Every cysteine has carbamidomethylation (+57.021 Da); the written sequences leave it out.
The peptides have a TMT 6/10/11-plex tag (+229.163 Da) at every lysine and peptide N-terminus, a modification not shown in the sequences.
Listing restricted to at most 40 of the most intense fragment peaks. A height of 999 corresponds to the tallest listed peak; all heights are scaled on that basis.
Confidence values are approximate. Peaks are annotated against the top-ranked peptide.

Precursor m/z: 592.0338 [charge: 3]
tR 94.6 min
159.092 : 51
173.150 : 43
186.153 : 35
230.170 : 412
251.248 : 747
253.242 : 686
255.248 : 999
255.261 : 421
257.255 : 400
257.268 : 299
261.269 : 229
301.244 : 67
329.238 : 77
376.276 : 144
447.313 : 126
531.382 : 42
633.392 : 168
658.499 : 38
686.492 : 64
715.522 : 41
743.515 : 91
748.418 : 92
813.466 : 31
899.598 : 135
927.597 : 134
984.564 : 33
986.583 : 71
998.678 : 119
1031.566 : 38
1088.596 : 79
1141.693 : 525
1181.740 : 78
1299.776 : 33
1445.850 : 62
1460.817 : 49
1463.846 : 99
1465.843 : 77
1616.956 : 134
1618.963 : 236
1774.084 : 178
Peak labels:
376.276 y1+
447.313 y2+
633.392 y3+
748.418 y4+
1031.566 y7+
1088.596 y8+
1445.850 y9+
329.238 b1+
686.492 b2+
743.515 b3+
927.597 b5+
1141.693 b7+
301.244 a1+
658.499 a2+
715.522 a3+
1774.084 parent+
159.092 immonium W
230.170 tag ion
Interpretation: VKGPSVDWAK
Match confidence: 99%
PTMs: only the fixed ones; Chemical formula: C74[13C]12H139N16[15N]3O20; Calculated monoisotopic mass: 1773.0757 Da; Intensity explained: 32%; Backbone bonds with an ion: 8 of 9; Observed mass: 1773.080 Da; Peptide ends: one end was not made by the enzyme

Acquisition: The sample under study is from Cyprinodon variegatus. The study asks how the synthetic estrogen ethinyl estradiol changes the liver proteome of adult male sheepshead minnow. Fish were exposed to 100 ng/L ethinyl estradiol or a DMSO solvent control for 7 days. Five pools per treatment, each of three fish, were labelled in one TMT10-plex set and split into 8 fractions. Sample conditions: run type: fraction series; material: liver; sex: male; TMT mix: 5 ethinyl estradiol 100 ng/L pools and 5 solvent control (DMSO) pools; time: 7 days exposure. The proteins were cleaved with trypsin. Instrument | LTQ Orbitrap Elite.